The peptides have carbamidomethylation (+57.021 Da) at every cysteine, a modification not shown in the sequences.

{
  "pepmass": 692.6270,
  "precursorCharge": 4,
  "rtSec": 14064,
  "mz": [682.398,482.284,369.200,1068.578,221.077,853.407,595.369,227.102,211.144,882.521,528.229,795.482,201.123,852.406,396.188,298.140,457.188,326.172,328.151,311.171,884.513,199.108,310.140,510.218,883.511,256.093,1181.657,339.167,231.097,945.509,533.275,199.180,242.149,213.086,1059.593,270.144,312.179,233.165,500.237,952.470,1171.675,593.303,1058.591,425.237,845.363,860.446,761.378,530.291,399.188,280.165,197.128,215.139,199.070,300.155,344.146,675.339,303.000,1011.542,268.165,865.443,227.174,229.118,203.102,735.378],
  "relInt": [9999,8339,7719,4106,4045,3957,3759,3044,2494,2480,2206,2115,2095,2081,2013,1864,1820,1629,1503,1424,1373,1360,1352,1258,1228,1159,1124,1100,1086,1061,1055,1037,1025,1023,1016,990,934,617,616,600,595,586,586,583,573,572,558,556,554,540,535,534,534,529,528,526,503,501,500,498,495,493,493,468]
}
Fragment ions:
- 312.18: y2
- 369.20: y3
- 482.28: y4
- 595.37: y5
- 682.40: y6
- 795.48: y7
- 882.52: y8
- 1011.54: y9
- 1068.58: y10
- 1181.66: y11
- 298.14: b3
- 399.19: b4
- 528.23: b5
- 853.41: b8
- 952.47: b9
- 510.22: b5-H2O
- 270.14: a3
- 500.24: a5
- 199.11: internal PE-CO
- 199.18: internal LL-CO
- 201.12: internal SL
- 203.10: internal ET-CO
- 211.14: internal PI
- 213.09: internal ET-H2O
- 227.10: internal PE
- 227.17: internal LL
- 229.12: internal ID
- 231.10: internal ET
- 242.15: internal LQ
- 300.16: internal LGE
- 310.14: internal PET-H2O
- 326.17: internal PID
- 328.15: internal PET
- 425.24: internal PIDV
Peptide call: APETEPIDVAAHLQLLGESLSLIGHR with an M+1 precursor [probable]
Modifications: none; Calculated monoisotopic mass: 2765.4712 Da; Explained intensity: 72%; From protein: HMG domain-containing protein 4 (HMGXB4, Q9UGU5); Residues: 516-541; Species: Homo sapiens; Observed mass: 2766.479 Da (M+1 peak); Order taken from the database: A1-E3, P6-D8, A10-L15, H25-R26

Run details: The sample derives from Homo sapiens. Digestion enzyme: trypsin. Peptide fragmentation: HCD.